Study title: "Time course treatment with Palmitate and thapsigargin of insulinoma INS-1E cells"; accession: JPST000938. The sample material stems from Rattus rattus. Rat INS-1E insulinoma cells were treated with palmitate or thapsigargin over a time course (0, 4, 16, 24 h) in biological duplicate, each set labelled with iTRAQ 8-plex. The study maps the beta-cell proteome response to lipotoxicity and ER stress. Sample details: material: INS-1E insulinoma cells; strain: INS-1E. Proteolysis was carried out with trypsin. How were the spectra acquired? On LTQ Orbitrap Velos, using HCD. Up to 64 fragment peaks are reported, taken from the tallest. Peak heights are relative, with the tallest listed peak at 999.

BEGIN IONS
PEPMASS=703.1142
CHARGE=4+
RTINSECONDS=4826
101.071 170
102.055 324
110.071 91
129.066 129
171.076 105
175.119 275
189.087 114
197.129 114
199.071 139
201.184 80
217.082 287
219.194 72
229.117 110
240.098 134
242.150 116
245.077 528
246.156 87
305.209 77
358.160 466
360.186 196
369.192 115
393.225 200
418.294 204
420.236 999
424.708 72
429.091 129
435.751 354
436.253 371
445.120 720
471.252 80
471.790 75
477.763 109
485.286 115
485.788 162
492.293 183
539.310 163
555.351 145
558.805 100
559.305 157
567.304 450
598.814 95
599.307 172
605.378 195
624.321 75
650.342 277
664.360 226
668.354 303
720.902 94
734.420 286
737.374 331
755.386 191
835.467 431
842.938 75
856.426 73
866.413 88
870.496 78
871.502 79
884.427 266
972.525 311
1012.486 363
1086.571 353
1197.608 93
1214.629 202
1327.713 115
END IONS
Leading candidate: (+304.21)-DFTSEQIDEILQNHTEIVFAR
Match probability: 0.99
Alternatives: none in contention
Modifications: an iTRAQ 8-plex tag on the N-terminus
Mass error: +1.4 ppm
Share of listed intensity explained: 72%
Cleavages seen: 19 of 20
Peak annotations:
175.119  y1
246.156  y2
393.225  y3
492.293  y4
605.378  y5
734.420  y6
835.467  y7
972.525  y8
1086.571  y9
1214.629  y10
1327.713  y11
664.360  y11++
720.902  y12++
842.938  y14++
420.236  b1
567.304  b2
668.354  b3
755.386  b4
884.427  b5
1012.486  b6
477.763  y8-H2O++
1197.608  y10-NH3
598.814  y10-H2O++
599.307  y10-NH3++
650.342  b3-H2O
737.374  b4-H2O
866.413  b5-H2O
539.310  a2
856.426  a5
171.076  internal-TS-H2O
189.087  internal-TS
199.071  internal-SE-H2O
217.082  internal-SE
229.117  internal-ID
242.150  internal-QI
245.077  internal-DE
358.160  internal-IDE
471.252  internal-IDEI
101.071  immonium Q
102.055  immonium E
110.071  immonium H
305.209  intact tag